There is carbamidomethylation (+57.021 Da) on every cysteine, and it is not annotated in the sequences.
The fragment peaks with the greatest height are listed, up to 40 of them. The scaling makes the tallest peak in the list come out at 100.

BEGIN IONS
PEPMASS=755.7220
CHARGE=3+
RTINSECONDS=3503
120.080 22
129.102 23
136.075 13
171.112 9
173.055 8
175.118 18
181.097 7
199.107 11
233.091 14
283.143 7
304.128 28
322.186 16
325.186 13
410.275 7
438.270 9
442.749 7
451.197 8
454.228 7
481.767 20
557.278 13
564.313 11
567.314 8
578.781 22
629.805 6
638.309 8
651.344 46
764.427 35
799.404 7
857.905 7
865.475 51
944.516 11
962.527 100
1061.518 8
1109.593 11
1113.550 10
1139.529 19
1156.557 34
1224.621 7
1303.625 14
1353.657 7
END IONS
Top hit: (carb)-EKDRQVLEDFPTISLEFR 99%
Modifications: carbamylation on the N-terminus
Mass error: +0.2 ppm
Bond coverage: 12 of 17
Protein: Squalene synthase (FDFT1, P37268)
Position in protein: 116-133
Protein's organism: Homo sapiens
Observed mass: 2264.144 Da
What each peak is:
imm F: 120.080
internal PT-28: 171.112
b1: 173.055
y1: 175.118
internal PT-18: 181.097
internal PT: 199.107
b2-18: 283.143
y2: 322.186
y8^2: 481.767
y4: 564.313
b9^2: 578.781
y5: 651.344
y6: 764.427
b6: 799.404
y7: 865.475
y8-18: 944.516
y8: 962.527
y9: 1109.593
b9-17: 1139.529
b9: 1156.557
y10: 1224.621
b10: 1303.625
y11: 1353.657

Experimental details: The sample was obtained from Homo sapiens. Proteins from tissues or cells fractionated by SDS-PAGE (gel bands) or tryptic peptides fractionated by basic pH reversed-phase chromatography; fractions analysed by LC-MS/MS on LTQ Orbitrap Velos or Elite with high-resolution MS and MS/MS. Conditions of this sample: clinical group: histologically normal; time: fetal; material: testis; extract: basic reversed-phase peptide fractionation; method: basic reversed-phase fractionation, LTQ Orbitrap Elite; fraction: 28. Enzymatic digestion was performed using trypsin. Fragmentation technique: HCD.